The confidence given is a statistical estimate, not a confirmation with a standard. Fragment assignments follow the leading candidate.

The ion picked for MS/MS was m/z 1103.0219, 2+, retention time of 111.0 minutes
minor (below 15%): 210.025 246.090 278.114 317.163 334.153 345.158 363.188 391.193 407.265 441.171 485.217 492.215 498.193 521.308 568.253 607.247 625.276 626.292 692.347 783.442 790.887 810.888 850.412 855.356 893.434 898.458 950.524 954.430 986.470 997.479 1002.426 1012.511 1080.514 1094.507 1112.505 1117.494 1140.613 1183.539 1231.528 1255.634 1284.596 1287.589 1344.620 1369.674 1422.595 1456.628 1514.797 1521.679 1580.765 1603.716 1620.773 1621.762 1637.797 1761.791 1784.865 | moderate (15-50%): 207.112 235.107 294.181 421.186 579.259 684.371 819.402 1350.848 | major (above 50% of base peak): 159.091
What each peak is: 294.181 is y2, 407.265 is y3, 521.308 is y4, 684.371 is y5, 783.442 is y6, 898.458 is y7, 1012.511 is y8, 1140.613 is y9, 1255.634 is y10, 1369.674 is y11, 1580.765 is y13, 790.887 is y13++, 1637.797 is y14, 819.402 is y14++, 1784.865 is y15, 235.107 is b2, 421.186 is b3, 568.253 is b4, 625.276 is b5, 1422.595 is b12, 1521.679 is b13, 1620.773 is y14-NH3, 810.888 is y14-NH3++, 207.112 is a2, 1094.507 is precursor-NH3++, 278.114 is int(YN), 334.153 is int(FW), 441.171 is int(PNND), 159.091 is W immonium
Assignment: SFWFGPNNDKNDVYNIFK
Assignment confidence: firm
Runners-up: nothing close
Calculated monoisotopic mass: 2204.0327 Da; Explained intensity: 60%; Backbone bonds with an ion: 14 of 17; Source protein: Alpha-2-macroglobulin isoform X1 (LOC106612540, A0ABM3FAX4); Protein positions: 686-703; Species: Salmo salar; Observed mass: 2204.029 Da

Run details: Sample source (organism): Salmo salar. Sample conditions: material: blood plasma. The digestion used trypsin. Tandem mass spectra were obtained on Q Exactive.